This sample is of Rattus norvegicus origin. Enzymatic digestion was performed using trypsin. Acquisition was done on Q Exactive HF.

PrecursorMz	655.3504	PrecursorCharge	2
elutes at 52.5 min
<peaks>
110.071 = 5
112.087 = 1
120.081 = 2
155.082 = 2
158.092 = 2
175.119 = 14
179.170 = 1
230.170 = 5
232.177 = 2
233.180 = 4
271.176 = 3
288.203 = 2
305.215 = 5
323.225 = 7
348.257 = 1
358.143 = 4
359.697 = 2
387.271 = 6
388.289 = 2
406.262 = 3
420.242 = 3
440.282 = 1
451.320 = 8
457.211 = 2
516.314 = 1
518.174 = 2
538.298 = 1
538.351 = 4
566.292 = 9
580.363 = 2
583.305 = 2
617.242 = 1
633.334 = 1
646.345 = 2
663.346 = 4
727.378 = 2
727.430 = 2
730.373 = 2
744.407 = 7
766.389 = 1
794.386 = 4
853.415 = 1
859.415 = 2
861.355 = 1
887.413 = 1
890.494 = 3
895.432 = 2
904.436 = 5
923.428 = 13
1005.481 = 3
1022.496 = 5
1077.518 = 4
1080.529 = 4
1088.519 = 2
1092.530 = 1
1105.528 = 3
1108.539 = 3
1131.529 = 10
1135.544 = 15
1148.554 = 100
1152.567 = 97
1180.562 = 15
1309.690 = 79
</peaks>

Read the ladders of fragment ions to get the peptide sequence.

The neutral mass calculated from the precursor m/z 655.3504 and charge 2+ is 1308.686 Da.

y series, read from the C-terminus, beginning at water plus a proton (19.018):
y1 175.119: +156.101 = R
y2 288.203: +113.084 = L/I
y3 387.271: +99.068 = V
y4 516.314: +129.043 = E
y6 744.407: +228.093 = tentatively D + L/I, or E + V, or M + P, or N + N, order unknown
y7 904.436: +160.029 = C(+57.02)
Between the last y ion and the whole peptide (MH+): 405.26 = T with the terminal +304.21

b-ion ladder, read starting at the N-terminus, from a single proton (1.007):
b1 406.262: +405.255 = T with the terminal +304.21
b2 566.292: +160.030 = C(+57.02)
b3 663.346: +97.054 = P
b4 794.386: +131.040 = M
b5 923.428: +129.042 = E
b6 1022.496: +99.068 = V
From the last b ion to the whole peptide (MH+ - H2O): 269.19 = tentatively L/I + R, order unknown

The peptide matched here is (+304.21)-TC(+57.02)PMEVLR; its mass is calculated as 1308.685 Da. Caveat: nothing in these steps tells L from I.

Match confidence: very strong, 99%
Assigned peaks:
ion	m/z
p+	1309.690
y1+	175.119
b5+	923.428
b2+	566.292
y6+	744.407
y3+	387.271
b6+	1022.496
whole tag	305.215
y7+	904.436
b4+	794.386
b3+	663.346
b1+	406.262
y2-NH3+	271.176
y2+	288.203
y1-NH3+	158.092
y6-NH3+	727.378
a5+	895.432
p-H2O++	646.345
a2+	538.298
y7-NH3+	887.413
y4+	516.314
imm. R-NH3	112.087
a4+	766.389